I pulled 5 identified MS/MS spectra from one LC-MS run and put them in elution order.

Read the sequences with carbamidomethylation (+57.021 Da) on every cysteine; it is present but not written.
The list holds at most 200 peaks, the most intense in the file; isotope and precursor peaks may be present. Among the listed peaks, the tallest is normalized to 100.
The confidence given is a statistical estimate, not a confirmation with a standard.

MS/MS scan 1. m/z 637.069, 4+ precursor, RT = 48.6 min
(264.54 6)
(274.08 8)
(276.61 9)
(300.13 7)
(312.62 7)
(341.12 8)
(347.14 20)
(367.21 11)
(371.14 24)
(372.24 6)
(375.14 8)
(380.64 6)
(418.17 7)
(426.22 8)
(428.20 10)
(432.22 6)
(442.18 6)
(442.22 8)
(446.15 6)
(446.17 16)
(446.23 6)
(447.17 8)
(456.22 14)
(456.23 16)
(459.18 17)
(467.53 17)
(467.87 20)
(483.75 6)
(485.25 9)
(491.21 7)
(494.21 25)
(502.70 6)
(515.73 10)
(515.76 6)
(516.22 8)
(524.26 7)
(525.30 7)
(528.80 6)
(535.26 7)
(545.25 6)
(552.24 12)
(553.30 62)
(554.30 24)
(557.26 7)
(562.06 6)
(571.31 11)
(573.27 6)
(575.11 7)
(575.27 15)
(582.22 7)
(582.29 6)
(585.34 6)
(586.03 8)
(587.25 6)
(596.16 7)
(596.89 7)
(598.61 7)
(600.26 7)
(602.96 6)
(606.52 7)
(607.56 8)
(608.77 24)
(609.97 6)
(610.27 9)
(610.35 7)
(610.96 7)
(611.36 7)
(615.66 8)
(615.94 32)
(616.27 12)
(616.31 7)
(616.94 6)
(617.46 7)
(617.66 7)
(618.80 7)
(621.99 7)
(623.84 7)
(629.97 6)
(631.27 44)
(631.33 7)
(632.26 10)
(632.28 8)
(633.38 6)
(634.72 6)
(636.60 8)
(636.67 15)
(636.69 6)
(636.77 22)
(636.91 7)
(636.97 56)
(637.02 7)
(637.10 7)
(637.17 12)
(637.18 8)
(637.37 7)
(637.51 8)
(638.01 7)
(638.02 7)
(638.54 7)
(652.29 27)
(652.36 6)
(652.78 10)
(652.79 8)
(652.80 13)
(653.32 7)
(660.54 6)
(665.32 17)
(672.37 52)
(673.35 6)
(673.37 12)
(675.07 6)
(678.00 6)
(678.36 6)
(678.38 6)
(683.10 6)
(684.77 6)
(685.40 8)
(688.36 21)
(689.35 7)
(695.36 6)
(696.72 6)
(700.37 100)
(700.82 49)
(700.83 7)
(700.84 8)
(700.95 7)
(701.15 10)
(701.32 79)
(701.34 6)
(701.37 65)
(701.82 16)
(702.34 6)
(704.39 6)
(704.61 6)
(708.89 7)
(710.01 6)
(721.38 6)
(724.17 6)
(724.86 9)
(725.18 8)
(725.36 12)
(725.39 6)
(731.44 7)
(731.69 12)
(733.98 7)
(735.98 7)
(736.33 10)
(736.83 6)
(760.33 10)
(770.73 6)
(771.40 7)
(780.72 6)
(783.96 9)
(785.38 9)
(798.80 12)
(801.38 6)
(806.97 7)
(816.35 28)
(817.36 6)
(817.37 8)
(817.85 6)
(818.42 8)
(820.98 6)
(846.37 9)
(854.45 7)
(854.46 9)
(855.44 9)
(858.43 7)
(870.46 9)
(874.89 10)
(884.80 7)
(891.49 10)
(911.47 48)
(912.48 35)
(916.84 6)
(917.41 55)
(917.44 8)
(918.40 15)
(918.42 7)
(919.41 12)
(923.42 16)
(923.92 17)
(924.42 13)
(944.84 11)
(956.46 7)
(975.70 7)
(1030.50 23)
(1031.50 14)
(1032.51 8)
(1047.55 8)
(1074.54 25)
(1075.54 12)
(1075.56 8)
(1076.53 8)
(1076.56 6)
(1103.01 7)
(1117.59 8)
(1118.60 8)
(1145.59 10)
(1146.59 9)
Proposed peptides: {"RPLWFPGGYAPSWLTGQHFGDR": 0.99}
Peak annotations:
* 347.14 = y3
* 367.21 = b3
* 456.23 = b8 2+
* 494.21 = y4
* 553.30 = b4
* 554.30 = b4 iso1
* 615.94 = y17 3+
* 631.27 = y5
* 652.29 = y11 2+
* 665.32 = b12 2+ or y18 3+
* 672.37 = a5
* 700.37 = b5
* 701.32 = y12 2+
* 736.33 = y13 2+
* 816.35 = y7
* 817.36 = y7 iso1
* 846.37 = y15 2+
* 854.46 = b7
* 874.89 = y16 2+
* 911.47 = b8
* 912.48 = b8 iso1
* 917.41 = y8
* 923.42 = y17 2+
* 1030.50 = y9
* 1031.50 = y9 iso1
* 1074.54 = b9
* 1075.54 = b9 iso1
* 1117.59 = a10
* 1145.59 = b10

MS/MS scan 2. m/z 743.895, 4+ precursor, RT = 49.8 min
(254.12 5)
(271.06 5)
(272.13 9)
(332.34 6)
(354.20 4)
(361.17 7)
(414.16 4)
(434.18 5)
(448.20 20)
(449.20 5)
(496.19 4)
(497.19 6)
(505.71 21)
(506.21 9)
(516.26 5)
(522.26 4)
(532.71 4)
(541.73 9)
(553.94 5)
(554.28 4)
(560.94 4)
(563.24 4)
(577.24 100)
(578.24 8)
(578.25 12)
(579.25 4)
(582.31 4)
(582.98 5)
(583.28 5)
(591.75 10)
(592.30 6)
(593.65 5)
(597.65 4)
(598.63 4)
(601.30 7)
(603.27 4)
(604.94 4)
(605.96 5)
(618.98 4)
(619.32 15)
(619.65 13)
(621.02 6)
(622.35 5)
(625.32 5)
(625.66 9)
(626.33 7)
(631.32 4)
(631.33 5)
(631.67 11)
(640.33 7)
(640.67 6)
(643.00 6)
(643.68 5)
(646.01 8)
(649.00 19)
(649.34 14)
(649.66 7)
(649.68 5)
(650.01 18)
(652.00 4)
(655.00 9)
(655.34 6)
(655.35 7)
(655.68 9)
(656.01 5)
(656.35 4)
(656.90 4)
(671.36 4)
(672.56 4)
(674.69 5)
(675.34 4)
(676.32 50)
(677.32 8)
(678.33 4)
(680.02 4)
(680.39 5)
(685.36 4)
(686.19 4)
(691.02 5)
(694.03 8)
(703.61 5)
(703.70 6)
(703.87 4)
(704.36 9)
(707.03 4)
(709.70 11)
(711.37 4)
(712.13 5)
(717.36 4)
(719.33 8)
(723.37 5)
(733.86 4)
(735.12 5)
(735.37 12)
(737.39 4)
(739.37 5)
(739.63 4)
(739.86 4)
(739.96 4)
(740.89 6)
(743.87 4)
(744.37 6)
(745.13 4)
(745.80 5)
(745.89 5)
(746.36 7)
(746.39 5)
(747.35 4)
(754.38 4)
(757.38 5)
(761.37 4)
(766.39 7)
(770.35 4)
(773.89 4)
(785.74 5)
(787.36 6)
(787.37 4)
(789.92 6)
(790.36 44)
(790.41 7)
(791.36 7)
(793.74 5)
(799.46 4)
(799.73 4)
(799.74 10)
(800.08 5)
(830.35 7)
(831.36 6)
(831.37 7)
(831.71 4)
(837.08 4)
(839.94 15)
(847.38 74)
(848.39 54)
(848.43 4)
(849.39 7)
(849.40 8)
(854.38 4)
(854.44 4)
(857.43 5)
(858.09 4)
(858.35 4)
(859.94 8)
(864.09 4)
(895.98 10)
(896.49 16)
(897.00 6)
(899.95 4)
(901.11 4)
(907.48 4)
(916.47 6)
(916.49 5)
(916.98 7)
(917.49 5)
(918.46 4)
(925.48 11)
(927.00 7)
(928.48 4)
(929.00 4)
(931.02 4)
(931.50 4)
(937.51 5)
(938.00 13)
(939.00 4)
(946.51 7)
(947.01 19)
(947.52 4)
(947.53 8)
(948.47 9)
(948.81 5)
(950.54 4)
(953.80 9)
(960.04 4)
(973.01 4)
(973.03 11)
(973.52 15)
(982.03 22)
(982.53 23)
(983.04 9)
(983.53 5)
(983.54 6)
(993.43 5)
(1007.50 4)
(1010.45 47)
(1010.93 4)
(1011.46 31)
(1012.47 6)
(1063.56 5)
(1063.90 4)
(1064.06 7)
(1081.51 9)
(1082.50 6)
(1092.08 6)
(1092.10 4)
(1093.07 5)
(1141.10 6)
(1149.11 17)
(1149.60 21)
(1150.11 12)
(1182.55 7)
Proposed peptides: {"IGTLSEADLAVHKSAALLTAYGNVESWR": 0.99}
Peak annotations:
* 272.13 = b3
* 361.17 = y2
* 448.20 = y3
* 449.20 = y3 iso1
* 505.71 = y8 2+
* 577.24 = y4
* 578.24 = y4 iso1
* 601.30 = b6
* 631.67 = b19 3+
* 676.32 = y5
* 677.32 = y5 iso1
* 709.70 = b21 3+
* 787.36 = b8
* 790.36 = y6
* 799.74 = b24 3+
* 839.94 = b17 2+
* 847.38 = y7
* 896.49 = b18 2+
* 947.01 = b19 2+
* 973.03 = b20-H2O 2+
* 982.53 = b20 2+
* 1010.45 = y8
* 1081.51 = y9
* 1082.50 = y9 iso1
* 1149.60 = b23 2+
* 1182.55 = y10

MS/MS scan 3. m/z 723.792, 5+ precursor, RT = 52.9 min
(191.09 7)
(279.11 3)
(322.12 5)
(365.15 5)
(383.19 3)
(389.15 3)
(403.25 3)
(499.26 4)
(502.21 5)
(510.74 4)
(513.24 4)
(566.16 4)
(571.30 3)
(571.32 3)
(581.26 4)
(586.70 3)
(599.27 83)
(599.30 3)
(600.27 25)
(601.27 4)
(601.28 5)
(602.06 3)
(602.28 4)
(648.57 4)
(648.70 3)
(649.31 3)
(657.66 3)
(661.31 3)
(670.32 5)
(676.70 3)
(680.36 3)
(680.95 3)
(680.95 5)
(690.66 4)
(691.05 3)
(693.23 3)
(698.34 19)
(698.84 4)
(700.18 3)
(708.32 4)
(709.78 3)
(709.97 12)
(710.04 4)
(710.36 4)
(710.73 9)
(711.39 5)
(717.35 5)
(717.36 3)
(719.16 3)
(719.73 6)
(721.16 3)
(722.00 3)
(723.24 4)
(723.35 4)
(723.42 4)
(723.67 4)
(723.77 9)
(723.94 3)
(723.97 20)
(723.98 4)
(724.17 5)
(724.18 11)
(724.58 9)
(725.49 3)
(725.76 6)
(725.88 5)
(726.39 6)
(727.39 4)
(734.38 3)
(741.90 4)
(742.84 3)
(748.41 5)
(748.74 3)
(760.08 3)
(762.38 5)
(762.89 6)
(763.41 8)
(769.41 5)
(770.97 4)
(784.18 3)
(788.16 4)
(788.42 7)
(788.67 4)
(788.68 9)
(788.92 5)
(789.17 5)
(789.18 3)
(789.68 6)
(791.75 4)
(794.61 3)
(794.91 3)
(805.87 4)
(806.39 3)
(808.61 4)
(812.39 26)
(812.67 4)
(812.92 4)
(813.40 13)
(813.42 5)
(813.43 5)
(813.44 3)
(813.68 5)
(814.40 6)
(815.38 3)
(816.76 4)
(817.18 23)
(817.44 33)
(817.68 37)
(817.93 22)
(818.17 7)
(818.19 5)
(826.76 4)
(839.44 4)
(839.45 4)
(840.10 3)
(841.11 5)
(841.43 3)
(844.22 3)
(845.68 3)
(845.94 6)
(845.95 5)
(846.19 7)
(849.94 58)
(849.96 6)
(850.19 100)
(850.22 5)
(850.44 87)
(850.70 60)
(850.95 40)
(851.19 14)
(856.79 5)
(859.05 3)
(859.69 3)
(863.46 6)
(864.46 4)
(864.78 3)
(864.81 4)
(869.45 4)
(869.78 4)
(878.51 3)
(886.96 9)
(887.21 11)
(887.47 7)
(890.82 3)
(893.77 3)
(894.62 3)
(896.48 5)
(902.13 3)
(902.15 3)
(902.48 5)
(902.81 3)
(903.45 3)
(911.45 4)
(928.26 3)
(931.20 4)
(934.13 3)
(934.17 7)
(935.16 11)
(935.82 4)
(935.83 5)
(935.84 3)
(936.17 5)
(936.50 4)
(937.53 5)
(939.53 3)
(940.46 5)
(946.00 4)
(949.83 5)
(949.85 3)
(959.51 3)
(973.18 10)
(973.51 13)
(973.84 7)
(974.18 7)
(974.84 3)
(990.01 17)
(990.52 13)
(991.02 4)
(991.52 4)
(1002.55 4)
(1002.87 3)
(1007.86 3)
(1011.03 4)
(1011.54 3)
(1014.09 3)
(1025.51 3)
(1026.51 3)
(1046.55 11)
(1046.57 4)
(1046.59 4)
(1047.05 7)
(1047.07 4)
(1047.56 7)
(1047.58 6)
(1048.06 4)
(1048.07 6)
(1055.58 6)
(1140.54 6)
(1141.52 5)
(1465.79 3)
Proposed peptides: {"AFMDTGLARVTTGARIFAVLKGVVDGGVNVPHSMK": 0.90}
Peak annotations:
* 365.15 = y3
* 502.21 = y4
* 566.16 = b5
* 599.27 = y5
* 698.34 = y6
* 812.39 = y7
* 911.45 = y8
* 935.16 = b28 3+
* 973.51 = b29 3+
* 990.01 = b19 2+
* 1046.55 = b20 2+
* 1140.54 = y11
* 1141.52 = y11 iso1

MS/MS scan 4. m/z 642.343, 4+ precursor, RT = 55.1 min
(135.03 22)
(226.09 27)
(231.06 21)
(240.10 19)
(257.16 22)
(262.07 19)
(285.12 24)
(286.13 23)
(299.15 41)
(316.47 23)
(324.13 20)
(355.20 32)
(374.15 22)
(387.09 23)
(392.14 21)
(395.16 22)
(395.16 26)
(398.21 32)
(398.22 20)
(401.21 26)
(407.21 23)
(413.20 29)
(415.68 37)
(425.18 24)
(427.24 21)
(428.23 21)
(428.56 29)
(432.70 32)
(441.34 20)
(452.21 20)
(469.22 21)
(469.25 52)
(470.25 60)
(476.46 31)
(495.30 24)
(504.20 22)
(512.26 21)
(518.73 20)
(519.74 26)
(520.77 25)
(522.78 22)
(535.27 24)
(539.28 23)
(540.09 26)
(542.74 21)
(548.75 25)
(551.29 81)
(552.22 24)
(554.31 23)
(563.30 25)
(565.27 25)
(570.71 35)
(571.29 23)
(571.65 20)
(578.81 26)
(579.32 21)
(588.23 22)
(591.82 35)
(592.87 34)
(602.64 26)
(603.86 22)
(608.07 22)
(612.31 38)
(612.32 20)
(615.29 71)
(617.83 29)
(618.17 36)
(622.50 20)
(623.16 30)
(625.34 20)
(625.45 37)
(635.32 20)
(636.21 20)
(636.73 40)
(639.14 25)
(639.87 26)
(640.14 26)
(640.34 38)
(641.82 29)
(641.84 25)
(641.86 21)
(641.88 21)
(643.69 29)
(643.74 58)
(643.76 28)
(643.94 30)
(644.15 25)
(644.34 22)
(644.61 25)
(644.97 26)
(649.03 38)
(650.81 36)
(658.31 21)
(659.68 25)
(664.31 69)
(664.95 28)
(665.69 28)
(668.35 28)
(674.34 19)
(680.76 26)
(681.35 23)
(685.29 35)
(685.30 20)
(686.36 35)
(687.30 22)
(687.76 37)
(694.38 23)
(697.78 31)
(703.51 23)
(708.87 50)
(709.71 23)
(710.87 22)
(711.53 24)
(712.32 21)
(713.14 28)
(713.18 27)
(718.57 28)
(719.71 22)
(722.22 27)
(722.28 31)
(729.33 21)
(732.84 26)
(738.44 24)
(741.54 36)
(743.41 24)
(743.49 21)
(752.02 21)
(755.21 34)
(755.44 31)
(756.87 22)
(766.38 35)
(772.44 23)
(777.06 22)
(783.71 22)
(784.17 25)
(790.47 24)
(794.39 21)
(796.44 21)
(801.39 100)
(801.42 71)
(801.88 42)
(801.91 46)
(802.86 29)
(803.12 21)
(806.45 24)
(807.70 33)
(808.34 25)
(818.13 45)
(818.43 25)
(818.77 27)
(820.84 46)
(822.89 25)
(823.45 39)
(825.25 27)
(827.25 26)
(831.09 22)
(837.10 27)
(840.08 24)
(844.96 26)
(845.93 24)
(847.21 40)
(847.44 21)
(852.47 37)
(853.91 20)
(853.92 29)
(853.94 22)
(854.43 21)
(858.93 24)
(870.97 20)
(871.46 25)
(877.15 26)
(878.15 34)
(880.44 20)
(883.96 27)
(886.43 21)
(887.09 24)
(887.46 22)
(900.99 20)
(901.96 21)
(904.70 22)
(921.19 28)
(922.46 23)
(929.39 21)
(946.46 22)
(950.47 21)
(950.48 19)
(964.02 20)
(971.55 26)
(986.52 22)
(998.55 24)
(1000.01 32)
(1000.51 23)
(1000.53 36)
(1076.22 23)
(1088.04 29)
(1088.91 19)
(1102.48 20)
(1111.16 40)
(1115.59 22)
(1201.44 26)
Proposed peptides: {"ALNVAVVGAGLAGMITAMKLSEQGHK": 0.90}
Peak annotations:
* 299.15 = b3
* 398.21 = b4
* 469.22 = y4 or b5
* 615.29 = y18 3+ or y11 2+
* 685.29 = y6
* 755.44 = b17 2+
* 766.38 = y14 2+
* 801.39 = y15 2+
* 807.70 = b25 3+
* 820.84 = b18 2+
* 852.47 = b10
* 886.43 = y17 2+
* 950.47 = y19 2+
* 1000.01 = y20 2+

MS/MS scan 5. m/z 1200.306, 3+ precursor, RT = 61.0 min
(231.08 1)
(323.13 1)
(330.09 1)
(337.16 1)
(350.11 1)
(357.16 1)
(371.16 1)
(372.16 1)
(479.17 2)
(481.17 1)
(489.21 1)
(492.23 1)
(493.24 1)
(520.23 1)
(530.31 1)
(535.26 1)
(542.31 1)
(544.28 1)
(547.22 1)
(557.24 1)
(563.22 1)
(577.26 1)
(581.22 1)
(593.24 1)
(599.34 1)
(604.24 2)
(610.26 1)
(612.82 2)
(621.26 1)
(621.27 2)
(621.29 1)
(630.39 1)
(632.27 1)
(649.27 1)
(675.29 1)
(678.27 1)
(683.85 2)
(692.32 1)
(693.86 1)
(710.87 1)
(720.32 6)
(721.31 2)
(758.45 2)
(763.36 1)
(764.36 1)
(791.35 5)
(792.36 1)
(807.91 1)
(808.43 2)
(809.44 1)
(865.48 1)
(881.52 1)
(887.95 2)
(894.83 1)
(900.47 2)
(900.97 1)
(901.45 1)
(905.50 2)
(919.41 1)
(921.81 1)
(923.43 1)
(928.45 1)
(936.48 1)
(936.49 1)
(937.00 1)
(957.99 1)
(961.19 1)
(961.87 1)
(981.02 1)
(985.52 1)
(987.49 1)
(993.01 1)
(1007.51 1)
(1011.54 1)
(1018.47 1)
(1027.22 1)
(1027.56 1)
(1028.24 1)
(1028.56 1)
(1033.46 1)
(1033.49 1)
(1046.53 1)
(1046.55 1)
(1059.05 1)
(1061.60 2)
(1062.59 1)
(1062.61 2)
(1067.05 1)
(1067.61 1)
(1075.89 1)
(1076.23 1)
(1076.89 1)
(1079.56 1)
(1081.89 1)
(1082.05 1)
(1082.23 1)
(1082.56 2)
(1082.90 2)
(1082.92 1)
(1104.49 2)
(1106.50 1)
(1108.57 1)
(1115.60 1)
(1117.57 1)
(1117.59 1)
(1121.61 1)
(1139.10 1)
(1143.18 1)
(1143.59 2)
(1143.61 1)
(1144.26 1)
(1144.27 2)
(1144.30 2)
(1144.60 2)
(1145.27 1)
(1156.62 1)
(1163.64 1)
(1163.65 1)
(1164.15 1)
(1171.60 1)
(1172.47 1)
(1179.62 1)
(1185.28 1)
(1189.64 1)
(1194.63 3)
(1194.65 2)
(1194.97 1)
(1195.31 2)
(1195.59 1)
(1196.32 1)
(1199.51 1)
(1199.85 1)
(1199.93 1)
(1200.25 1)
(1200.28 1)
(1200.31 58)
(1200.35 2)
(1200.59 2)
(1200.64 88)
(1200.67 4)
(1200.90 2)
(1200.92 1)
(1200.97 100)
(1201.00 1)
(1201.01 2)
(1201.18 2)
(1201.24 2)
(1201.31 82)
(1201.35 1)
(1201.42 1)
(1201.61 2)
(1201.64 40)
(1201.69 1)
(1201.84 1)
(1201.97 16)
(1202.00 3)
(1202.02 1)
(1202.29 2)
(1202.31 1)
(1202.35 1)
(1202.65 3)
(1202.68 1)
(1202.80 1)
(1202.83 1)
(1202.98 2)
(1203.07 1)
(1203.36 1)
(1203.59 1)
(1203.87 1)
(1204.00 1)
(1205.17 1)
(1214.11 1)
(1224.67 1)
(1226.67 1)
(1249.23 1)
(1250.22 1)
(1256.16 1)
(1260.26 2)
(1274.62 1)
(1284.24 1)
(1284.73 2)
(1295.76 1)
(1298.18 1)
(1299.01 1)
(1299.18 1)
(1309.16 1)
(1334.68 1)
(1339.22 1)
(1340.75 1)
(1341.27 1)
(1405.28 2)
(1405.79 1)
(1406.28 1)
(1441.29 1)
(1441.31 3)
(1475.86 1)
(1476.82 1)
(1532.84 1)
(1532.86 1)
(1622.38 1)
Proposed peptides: {"GIWYEAAQNAGIGLKEVAIFTAAYGVFEVARGVK": 0.99}
Peak annotations:
* 357.16 = b3
* 520.23 = b4
* 530.31 = y5
* 612.82 = y11 2+
* 649.27 = b5
* 720.32 = b6
* 721.31 = b6 iso1
* 758.45 = y7
* 791.35 = b7
* 792.36 = b7 iso1
* 900.97 = b17 2+
* 905.50 = y8
* 919.41 = b8
* 936.48 = b18 2+
* 993.01 = b19 2+
* 1033.49 = b9
* 1061.60 = y10
* 1062.59 = y10 iso1
* 1104.49 = b10
* 1194.63 = precursor-H2O 3+
* 1224.67 = y11
* 1274.62 = b12
* 1295.76 = y12
* 1298.18 = b25 2+
* 1340.75 = y26 2+
* 1475.86 = y29 2+

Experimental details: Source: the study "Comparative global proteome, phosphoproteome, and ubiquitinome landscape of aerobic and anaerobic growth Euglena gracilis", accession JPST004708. The sample under study is from Euglena gracilis. Sample details: strain: NIES-48; material: cells; treatment: aerobic; medium: nitrogen-free modified Cramer-Myers medium pH 3.5; extract: K-epsilon-GG ubiquitin remnant peptide enrichment; method: timsTOF HT, 60 min gradient, DDA. The enzyme used for digestion was trypsin. Fragment masses are of low resolution, good to about 0.5 m/z.